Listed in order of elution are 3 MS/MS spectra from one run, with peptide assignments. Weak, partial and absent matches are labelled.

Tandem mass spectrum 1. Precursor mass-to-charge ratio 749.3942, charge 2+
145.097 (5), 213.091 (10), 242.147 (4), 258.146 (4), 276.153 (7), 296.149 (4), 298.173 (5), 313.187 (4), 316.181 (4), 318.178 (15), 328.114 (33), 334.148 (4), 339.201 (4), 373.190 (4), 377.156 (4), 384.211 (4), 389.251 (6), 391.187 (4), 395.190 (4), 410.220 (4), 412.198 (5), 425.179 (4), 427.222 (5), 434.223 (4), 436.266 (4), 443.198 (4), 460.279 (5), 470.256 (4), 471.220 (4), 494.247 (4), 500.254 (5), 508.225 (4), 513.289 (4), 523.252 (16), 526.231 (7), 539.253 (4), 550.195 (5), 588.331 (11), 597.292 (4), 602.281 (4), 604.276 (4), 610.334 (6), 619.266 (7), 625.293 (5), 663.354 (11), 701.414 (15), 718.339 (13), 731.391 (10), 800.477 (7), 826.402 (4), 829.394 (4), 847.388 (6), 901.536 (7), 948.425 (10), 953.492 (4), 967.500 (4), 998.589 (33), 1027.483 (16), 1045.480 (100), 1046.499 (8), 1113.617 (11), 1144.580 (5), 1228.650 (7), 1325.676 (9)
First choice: TAPDDPTVIQAIEK (confidence 95%); alternatively TAPDDPTIVQAIEK (confidence 5%)
Formula: C65H108N16O24
Precursor mass error: +1.1 ppm
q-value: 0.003
Peak assignments (best match): 328.114 [internal-PDD], 998.589 [y9], 701.414 [y6], 663.354 [y12^2], 588.331 [y5], 1113.617 [y10], 1325.676 [y12], 1228.650 [y11], 276.153 [y2], 800.477 [y7], 901.536 [y8], 145.097 [a2], 460.279 [y4], 313.187 [internal-IQA], 242.147 [a3], 258.146 [y2-18]

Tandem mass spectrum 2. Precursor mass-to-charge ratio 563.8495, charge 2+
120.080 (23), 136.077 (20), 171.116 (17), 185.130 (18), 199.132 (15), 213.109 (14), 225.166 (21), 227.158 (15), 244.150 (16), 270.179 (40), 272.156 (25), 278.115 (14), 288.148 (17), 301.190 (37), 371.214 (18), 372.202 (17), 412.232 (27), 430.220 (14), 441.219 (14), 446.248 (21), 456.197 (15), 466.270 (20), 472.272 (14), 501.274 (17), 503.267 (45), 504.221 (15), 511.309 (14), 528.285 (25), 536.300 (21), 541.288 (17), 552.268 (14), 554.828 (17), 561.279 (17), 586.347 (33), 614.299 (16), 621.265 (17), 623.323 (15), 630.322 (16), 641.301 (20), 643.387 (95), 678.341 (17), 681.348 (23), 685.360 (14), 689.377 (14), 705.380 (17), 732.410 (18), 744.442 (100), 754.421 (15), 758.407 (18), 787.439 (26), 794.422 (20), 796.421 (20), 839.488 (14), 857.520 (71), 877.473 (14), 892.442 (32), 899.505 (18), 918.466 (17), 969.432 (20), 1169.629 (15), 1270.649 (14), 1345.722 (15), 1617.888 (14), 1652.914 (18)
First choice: GLVLTGGGALLR (confidence 50%); alternatively GIVLTGGGALLR (confidence 20%)
Peak assignments (best match): 744.442 [y8], 643.387 [y7], 857.520 [y9], 270.179 [b3], 839.488 [b10]

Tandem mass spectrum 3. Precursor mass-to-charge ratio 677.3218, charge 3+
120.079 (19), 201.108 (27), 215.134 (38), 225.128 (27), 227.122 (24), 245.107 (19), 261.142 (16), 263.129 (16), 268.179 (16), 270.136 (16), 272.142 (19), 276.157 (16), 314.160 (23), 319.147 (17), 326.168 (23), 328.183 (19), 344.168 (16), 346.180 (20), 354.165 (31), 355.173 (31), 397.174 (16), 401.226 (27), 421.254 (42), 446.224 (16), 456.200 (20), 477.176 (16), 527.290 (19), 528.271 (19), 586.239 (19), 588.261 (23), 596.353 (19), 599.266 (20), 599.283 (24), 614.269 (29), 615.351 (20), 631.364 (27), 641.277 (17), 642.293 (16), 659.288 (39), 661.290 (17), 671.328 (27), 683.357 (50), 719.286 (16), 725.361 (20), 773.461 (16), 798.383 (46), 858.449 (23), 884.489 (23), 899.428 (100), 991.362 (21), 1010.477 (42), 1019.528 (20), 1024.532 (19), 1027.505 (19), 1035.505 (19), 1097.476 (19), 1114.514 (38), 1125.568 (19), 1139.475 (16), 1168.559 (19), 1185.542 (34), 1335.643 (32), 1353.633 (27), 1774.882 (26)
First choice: EIEASFPAASQTDFDFVR (confidence 90%)
Formula: C91H132N22O31
Precursor mass error: +0.3 ppm
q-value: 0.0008
Peak assignments: 899.428 [y7], 683.357 [y5], 798.383 [y6], 421.254 [y3], 1010.477 [y8-17], 1114.514 [y9], 1185.542 [y10], 1335.643 [y12-18], 354.165 [b3-18], 671.328 [prec-18^3], 1353.633 [y12], 1097.476 [y9-17], 120.079 [F immonium]

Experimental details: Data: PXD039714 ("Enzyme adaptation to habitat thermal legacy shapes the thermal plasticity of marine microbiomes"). Native proteomes of marine sediment microbial communities from sites along a latitudinal temperature gradient were analysed by shotgun proteomics. The study asks whether enzyme thermal adaptation to habitat temperature (mean annual temperature and variability) explains microbiome thermal plasticity. Sediment microbial proteins extracted, stacking SDS-PAGE gel, in-gel trypsin digestion, C18 StageTip desalting, nanoLC C18 (75 µm x 15 cm) on TripleTOF 5600, searched against site metagenomes. Conditions of this sample: organism: marine sediment microbial community; material: marine sediment proteome. The sample was digested using trypsin. Instrument for these spectra: TripleTOF 5600.